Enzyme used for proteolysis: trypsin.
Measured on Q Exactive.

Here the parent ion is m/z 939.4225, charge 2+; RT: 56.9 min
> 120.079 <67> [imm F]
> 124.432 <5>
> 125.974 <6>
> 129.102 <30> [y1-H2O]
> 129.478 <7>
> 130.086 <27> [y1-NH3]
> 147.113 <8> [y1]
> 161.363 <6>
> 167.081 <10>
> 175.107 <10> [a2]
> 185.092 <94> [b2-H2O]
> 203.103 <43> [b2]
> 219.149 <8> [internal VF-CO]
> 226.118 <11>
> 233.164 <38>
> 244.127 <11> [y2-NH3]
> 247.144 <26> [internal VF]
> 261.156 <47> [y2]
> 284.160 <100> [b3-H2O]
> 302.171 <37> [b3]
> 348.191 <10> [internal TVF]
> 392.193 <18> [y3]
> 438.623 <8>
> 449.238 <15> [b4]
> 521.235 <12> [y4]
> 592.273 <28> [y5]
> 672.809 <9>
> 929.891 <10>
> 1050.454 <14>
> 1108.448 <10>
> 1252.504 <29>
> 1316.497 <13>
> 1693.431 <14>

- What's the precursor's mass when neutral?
  The neutral mass is 1876.830 Da, from (m/z − 1.00728) × 2.

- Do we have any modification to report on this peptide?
  Yep: oxidation on M8.

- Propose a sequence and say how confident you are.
  TTVFLSDM(ox)NNFAEMNK
ID confidence: 0.99

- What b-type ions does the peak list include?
  b2, b3 and b4.

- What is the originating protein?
  Uncharacterized protein (HMPREF9195_02206, A0AA87NK78, Treponema medium), residues 75 to 90; the same sequence is also encoded elsewhere (other genes: 1).